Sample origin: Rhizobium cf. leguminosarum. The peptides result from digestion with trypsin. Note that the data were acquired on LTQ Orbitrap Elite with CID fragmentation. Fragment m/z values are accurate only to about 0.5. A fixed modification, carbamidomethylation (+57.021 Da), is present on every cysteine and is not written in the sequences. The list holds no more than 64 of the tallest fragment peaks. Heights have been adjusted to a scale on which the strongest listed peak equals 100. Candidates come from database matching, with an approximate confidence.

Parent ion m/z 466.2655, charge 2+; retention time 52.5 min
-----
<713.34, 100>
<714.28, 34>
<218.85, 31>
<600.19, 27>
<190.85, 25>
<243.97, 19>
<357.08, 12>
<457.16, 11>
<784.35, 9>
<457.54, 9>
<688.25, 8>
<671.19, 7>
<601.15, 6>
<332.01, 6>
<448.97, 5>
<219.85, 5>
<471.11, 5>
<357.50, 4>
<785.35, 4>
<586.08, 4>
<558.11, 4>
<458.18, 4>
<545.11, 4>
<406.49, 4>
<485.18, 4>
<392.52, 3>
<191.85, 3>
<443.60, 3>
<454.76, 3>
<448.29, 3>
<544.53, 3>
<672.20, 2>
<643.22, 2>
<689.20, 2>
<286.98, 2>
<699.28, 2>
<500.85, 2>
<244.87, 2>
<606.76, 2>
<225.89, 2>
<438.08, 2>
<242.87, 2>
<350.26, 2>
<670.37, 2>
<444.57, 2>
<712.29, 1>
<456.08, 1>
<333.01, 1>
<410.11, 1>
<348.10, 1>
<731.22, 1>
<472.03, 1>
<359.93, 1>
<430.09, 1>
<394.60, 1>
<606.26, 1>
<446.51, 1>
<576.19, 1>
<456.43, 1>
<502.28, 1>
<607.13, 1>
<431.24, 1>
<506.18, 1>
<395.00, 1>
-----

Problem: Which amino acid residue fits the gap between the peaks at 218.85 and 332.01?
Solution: Between the peaks lies a gap of 113.16, matching leucine or isoleucine (L/I), for which the residue mass is 113.08.

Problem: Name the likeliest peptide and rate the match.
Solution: FALENLPK (0.99)

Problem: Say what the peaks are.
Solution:
ion	m/z
y2	243.97
y3	357.08
y4	471.11
y5	600.19
y6	713.34
y7	784.35
b2	218.85
b3	332.01
b6	688.25
b5-NH3	558.11
b6-NH3	671.19
a2	190.85
prec-H2O²⁺	457.16
y4 iso1	472.03
y5 iso1	601.15
b6-NH3 iso1	672.20
b6 iso1	689.20
y6 iso1	714.28

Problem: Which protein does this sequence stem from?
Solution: ATP-binding protein Uup (uup, A0AAE2MLA5, Rhizobium leguminosarum), residues 537 to 544; the same sequence is also encoded elsewhere (other genes: 19).

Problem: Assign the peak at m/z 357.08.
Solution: The m/z 357.08 peak is y3, meaning the last 3 residues (LPK), charge 1+.